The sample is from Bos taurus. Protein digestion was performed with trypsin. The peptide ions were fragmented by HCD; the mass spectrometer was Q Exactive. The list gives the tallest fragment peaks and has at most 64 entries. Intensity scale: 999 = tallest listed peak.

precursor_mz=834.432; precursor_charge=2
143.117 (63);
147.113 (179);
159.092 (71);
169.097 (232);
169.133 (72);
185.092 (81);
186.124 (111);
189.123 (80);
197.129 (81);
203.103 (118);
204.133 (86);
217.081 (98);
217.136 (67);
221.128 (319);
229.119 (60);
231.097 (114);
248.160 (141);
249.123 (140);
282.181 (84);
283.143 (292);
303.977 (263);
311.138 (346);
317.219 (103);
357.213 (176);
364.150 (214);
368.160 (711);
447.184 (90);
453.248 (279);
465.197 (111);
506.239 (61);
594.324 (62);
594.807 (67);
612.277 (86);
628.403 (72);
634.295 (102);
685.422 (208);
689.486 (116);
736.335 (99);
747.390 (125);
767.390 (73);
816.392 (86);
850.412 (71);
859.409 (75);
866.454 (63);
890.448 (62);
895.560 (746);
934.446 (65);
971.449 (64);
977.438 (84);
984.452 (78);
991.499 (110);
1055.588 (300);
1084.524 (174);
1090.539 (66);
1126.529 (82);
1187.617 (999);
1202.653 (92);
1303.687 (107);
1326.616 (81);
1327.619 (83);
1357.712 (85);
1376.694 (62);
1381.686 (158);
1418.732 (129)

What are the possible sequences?
  FYGIPVTGVLDEETK [probable]

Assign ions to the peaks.
147.113 = y1 | 248.160 = y2 | 506.239 = y4 | 890.448 = y8 | 991.499 = y9 | 1187.617 = y11 | 1357.712 = y13 | 311.138 = b2 | 368.160 = b3 | 816.392 = y7-NH3 | 283.143 = a2 | 357.213 = internal-VTGV
Likely interfering peptide: TFDTFC(cam)PLGPALVTK, charge 2, m/z 833.93; its peaks: 249.123 = b2 | 364.150 = b3 | 465.197 = b4 | 628.403 = y6 | 685.422 = y7 | 895.560 = y9 | 1055.588 = y10 | 1202.653 = y11 | 1418.732 = y13